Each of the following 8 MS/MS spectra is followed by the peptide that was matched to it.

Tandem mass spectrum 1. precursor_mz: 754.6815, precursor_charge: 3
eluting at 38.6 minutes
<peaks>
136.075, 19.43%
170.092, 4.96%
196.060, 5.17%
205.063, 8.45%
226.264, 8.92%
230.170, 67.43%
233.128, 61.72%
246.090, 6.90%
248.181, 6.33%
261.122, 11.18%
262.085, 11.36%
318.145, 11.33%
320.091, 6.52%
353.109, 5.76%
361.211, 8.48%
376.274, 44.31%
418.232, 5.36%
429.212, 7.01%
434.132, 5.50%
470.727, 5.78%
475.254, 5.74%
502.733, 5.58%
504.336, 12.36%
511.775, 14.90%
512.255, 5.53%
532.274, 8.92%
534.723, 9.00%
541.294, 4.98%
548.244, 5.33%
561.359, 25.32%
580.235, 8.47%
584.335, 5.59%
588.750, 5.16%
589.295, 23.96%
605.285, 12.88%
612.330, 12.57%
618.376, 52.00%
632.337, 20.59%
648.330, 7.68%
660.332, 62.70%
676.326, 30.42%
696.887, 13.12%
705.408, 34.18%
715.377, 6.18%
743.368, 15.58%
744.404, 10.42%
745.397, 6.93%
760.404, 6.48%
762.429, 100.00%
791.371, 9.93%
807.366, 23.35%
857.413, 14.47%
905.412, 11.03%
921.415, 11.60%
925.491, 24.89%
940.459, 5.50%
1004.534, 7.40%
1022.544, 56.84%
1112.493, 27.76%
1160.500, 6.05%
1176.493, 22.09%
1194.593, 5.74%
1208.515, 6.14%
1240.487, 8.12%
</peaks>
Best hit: (tmt)-MGGGGAM(ox)NM(ox)GDPYGSGGQK(tmt) - secure
PTMs: a TMT 6/10/11-plex tag on the N-terminus, oxidation on M7, oxidation on M9 and a TMT 6/10/11-plex tag on K19
Share of listed intensity explained: 75%
Observed mass: 2261.023 Da
Matched peaks:
762.429	y6
230.170	whole tag
660.332	b6
233.128	PY-CO internal
1022.544	y8
618.376	y4
376.274	y1
705.408	y5
561.359	y3
925.491	y7
589.295	b5
807.366	b7
1176.493	b11-CH4SO
632.337	a6
136.075	immonium Y
743.368	b7-CH4SO
511.775	y8++
857.413	b8-CH4SO
504.336	y2
921.415	b8
262.085	M(ox)N internal
318.145	PYG internal
261.122	PY internal
532.274	b4
361.211	b1
205.063	M(ox)G internal
1240.487	b11
1004.534	y8-H2O
745.397	y6-NH3
320.091	M(ox)GD internal
475.254	b3
1194.593	y10
434.132	NM(ox)GD internal
418.232	b2

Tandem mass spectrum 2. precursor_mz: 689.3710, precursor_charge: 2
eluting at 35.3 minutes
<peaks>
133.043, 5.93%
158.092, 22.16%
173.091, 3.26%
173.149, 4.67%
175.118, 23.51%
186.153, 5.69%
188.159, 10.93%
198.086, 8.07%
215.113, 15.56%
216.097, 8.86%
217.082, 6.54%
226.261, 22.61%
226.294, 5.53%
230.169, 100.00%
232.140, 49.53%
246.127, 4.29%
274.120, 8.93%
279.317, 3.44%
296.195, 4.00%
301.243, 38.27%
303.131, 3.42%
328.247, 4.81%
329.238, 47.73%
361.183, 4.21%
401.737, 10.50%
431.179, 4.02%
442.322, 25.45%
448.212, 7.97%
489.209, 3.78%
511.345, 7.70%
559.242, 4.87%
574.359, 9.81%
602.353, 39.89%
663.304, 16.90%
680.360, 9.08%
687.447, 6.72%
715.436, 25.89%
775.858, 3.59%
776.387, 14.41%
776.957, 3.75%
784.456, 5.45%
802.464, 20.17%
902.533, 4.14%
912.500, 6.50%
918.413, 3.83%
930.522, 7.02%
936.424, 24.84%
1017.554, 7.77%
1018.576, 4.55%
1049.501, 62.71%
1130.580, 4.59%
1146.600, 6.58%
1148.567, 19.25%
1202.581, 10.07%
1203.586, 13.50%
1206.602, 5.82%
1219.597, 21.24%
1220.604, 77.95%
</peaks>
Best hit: (tmt)-VLC(cam)LSQSEGR - secure
PTMs: a TMT 6/10/11-plex tag on the N-terminus and carbamidomethylation on C3
Share of listed intensity explained: 71%
Observed mass: 1376.727 Da
Matched peaks:
230.169	whole tag
1049.501	y9
232.140	y2
329.238	b1
602.353	b3
301.243	a1
715.436	b4
442.322	b2
936.424	y8
175.118	y1
158.092	y1-NH3
802.464	b5
663.304	y6
215.113	y2-NH3
776.387	y7
574.359	a3
680.360	prec-H2O++
274.120	LC(cam) internal
216.097	SQ internal
198.086	SQ-H2O internal
448.212	y4
1017.554	b7
930.522	b6
1146.600	b8
217.082	SE internal
133.043	immonium C(cam)
784.456	b5-H2O
559.242	y5-NH3
246.127	LC(cam)-CO internal
361.183	y3
902.533	a6
918.413	y8-H2O
489.209	C(cam)LSQ internal
303.131	SQS internal

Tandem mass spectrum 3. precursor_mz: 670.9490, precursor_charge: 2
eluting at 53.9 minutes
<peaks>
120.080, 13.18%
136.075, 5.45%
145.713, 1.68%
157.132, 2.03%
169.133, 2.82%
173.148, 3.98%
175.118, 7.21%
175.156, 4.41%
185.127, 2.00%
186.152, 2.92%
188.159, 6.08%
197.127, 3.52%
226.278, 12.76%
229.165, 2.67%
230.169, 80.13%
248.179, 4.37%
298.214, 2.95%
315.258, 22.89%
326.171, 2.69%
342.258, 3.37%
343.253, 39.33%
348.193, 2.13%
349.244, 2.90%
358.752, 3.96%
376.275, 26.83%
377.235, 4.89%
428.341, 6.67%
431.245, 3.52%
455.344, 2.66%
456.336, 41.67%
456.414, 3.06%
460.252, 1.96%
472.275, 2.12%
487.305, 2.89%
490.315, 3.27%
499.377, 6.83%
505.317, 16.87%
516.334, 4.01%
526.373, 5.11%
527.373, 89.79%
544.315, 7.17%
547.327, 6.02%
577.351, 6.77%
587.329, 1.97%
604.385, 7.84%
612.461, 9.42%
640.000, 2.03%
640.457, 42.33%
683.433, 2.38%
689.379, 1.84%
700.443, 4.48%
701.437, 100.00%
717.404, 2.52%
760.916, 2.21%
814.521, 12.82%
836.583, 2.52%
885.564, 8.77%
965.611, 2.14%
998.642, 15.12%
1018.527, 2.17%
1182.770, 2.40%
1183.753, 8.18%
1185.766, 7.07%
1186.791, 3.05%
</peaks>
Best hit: (tmt)-LLAIPVEK(tmt) - secure
PTMs: a TMT 6/10/11-plex tag on the N-terminus and a TMT 6/10/11-plex tag on K8
Share of listed intensity explained: 77%
Observed mass: 1339.883 Da
Matched peaks:
701.437	y4
527.373	b3
230.169	whole tag
640.457	b4
456.336	b2
343.253	b1
376.275	y1
315.258	a1
505.317	y2
998.642	y7
814.521	y5
612.461	a4
885.564	y6
604.385	y3
499.377	a3
428.341	a2
197.127	PV internal
298.214	LAI internal
487.305	y2-H2O
169.133	PV-CO internal
326.171	PVE internal
836.583	b6
683.433	y4-H2O
965.611	b7
157.132	LA-CO internal
185.127	LA internal

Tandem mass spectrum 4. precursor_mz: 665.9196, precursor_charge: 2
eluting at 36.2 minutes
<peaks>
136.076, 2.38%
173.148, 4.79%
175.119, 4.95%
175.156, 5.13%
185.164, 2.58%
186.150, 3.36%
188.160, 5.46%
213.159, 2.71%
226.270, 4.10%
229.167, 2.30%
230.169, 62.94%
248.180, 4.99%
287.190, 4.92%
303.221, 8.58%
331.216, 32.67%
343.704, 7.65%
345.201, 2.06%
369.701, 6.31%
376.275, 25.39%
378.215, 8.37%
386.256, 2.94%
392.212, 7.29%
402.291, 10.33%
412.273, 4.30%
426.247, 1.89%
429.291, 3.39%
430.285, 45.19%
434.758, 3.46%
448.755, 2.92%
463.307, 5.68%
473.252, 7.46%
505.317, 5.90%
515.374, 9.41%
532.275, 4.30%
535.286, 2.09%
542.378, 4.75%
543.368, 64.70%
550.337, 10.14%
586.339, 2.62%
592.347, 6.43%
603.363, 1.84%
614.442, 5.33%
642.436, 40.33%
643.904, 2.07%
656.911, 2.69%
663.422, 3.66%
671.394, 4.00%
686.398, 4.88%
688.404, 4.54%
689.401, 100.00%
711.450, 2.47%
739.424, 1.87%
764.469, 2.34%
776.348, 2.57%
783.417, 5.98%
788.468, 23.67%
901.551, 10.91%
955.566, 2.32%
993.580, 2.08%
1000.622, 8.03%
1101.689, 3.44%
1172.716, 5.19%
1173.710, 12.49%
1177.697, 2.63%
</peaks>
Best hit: (tmt)-TVIVPSEK(tmt) - secure
PTMs: a TMT 6/10/11-plex tag on the N-terminus and a TMT 6/10/11-plex tag on K8
Share of listed intensity explained: 73%
Observed mass: 1329.825 Da
Matched peaks:
689.401	y4
543.368	b3
230.169	whole tag
430.285	b2
642.436	b4
331.216	b1
376.275	y1
788.468	y5
901.551	y6
402.291	a2
515.374	a3
303.221	a1
1000.622	y7
592.347	y3
505.317	y2
614.442	a4
412.273	b2-H2O
671.394	y4-H2O
213.159	VI internal
656.911	prec-H2O++
185.164	VI-CO internal
955.566	b7
345.201	y4++

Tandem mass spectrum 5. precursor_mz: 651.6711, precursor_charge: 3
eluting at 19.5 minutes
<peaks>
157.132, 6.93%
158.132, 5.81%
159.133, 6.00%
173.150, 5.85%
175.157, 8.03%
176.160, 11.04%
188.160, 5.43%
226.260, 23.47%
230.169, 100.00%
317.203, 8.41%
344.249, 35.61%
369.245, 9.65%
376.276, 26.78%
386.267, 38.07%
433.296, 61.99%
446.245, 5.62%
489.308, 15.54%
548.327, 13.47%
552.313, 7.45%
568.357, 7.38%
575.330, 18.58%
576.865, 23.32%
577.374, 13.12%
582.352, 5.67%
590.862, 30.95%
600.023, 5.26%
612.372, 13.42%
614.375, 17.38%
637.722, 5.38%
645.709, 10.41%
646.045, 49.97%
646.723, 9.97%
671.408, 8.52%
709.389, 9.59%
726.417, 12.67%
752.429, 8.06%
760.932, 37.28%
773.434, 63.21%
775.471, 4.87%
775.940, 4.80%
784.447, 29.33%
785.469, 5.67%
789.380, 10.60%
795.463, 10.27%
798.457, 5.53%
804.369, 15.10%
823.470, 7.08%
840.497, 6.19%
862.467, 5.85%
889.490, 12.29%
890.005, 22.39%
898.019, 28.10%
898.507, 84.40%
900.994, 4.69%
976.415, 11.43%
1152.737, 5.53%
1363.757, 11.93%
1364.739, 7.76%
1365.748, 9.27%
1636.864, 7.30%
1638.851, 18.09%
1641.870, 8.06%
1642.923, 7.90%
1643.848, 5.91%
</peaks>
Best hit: (tmt)-SEEGGDGDEK(tmt)DK(tmt) - probable
PTMs: a TMT 6/10/11-plex tag on the N-terminus, a TMT 6/10/11-plex tag on K10 and a TMT 6/10/11-plex tag on K12
Share of listed intensity explained: 19%
Observed mass: 1951.991 Da
Matched peaks:
230.169	whole tag
376.276	y1
575.330	y6++
489.308	y4++
804.369	b6
976.415	b8
789.380	b11++
317.203	b1
446.245	b2

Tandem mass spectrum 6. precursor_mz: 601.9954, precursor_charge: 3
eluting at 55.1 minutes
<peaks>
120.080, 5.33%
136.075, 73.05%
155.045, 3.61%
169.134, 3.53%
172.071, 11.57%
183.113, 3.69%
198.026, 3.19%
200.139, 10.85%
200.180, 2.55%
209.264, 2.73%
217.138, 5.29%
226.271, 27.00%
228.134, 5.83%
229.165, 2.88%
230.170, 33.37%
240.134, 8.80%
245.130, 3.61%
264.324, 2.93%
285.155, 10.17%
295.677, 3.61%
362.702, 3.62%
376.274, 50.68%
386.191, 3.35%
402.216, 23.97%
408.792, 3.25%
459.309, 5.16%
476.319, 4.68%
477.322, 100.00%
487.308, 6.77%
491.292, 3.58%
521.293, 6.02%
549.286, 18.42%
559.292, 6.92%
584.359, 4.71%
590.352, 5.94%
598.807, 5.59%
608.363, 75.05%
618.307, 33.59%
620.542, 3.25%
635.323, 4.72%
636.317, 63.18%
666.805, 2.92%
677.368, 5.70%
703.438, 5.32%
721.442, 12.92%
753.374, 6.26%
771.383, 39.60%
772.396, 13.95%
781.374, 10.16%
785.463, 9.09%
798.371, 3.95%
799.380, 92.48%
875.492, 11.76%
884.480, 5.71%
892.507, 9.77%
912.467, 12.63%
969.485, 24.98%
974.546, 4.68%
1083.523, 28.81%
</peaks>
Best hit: (tmt)-GDFSYIGNLMTK(tmt) - secure
PTMs: a TMT 6/10/11-plex tag on the N-terminus and a TMT 6/10/11-plex tag on K12
Share of listed intensity explained: 83%
Observed mass: 1802.964 Da
Matched peaks:
477.322	y2
799.380	b5
608.363	y3
136.075	immonium Y
636.317	b4
376.274	y1
771.383	a5
618.307	b4-H2O
230.170	whole tag
1083.523	b8
969.485	b7
402.216	b2
549.286	b3
721.442	y4
912.467	b6
875.492	y6-NH3
172.071	GN internal
200.139	NL-CO internal
285.155	IGN internal
781.374	b5-H2O
892.507	y6
521.293	a3
590.352	y3-H2O
228.134	NL internal
120.080	immonium F
703.438	y4-H2O
217.138	LM-CO internal
459.309	y2-H2O
295.677	y3-H2O++
245.130	LM internal

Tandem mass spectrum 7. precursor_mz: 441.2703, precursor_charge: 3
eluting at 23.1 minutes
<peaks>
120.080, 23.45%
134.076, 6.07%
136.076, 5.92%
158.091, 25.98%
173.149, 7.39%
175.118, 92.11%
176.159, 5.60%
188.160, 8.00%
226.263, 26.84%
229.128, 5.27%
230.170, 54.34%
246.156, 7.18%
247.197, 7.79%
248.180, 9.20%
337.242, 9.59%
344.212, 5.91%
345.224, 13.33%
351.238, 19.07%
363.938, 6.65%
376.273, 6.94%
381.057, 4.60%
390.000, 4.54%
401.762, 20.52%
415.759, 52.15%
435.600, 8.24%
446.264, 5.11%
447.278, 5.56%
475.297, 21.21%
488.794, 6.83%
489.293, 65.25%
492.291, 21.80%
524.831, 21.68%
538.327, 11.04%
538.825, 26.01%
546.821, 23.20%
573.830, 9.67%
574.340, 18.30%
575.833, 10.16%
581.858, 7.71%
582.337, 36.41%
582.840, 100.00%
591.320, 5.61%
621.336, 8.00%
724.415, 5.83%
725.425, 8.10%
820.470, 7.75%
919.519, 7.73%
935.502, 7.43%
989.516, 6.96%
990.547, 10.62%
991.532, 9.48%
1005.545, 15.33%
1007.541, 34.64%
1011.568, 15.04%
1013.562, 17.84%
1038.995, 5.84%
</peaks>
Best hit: (tmt)-NK(tmt)EFVAR - secure
PTMs: a TMT 6/10/11-plex tag on the N-terminus and a TMT 6/10/11-plex tag on K2
Share of listed intensity explained: 45%
Observed mass: 1320.789 Da
Matched peaks:
175.118	y1
489.293	b4++
230.170	whole tag
415.759	b3++
538.825	b5++
158.091	y1-NH3
120.080	immonium F
492.291	y4
351.238	b2++
574.340	b6++
345.224	y3
435.600	prec-NH3+++
621.336	y5
246.156	y2
344.212	b1
229.128	y2-NH3

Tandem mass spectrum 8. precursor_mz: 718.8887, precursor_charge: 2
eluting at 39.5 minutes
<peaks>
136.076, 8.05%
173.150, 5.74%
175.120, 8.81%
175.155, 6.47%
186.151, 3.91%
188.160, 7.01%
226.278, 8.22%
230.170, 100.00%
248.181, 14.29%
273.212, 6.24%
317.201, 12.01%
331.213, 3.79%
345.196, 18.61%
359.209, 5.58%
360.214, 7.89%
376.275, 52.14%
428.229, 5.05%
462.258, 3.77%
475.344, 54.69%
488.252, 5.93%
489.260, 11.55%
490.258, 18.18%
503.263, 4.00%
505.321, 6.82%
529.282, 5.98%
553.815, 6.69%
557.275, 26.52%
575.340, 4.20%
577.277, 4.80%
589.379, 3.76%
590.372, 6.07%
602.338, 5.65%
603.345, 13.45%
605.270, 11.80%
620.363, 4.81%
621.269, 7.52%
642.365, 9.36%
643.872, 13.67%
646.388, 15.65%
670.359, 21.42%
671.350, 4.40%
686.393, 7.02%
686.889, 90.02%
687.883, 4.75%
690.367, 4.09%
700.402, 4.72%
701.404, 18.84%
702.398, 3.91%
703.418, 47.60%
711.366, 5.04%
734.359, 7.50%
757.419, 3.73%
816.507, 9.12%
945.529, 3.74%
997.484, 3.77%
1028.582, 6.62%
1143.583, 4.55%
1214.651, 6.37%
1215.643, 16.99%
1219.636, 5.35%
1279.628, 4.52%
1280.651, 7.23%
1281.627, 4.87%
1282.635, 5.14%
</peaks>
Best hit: (tmt)-DM(ox)ELPTEK(tmt) - secure
PTMs: a TMT 6/10/11-plex tag on the N-terminus, oxidation on M2 and a TMT 6/10/11-plex tag on K8
Share of listed intensity explained: 51%
Observed mass: 1435.763 Da
Matched peaks:
230.170	whole tag
686.889	prec-CH4SO++
376.275	y1
703.418	y4
557.275	b3-CH4SO
670.359	b4-CH4SO
345.196	b1
317.201	a1
816.507	y5
621.269	b3
734.359	b4
686.393	y4-NH3
505.321	y2
1028.582	y7-CH4SO
945.529	y6

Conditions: Sampled organism(s): Homo sapiens. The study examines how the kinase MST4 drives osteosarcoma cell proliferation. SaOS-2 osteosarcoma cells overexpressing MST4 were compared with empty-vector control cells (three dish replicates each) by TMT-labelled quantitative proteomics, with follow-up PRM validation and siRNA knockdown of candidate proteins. Conditions of this sample: strain: SaOS-2; material: osteosarcoma cells; tmt mix: MST4 overexpression and empty vector control, three replicates each. The protease used was trypsin. The instrument in this experiment was Orbitrap Fusion; ions were fragmented by HCD.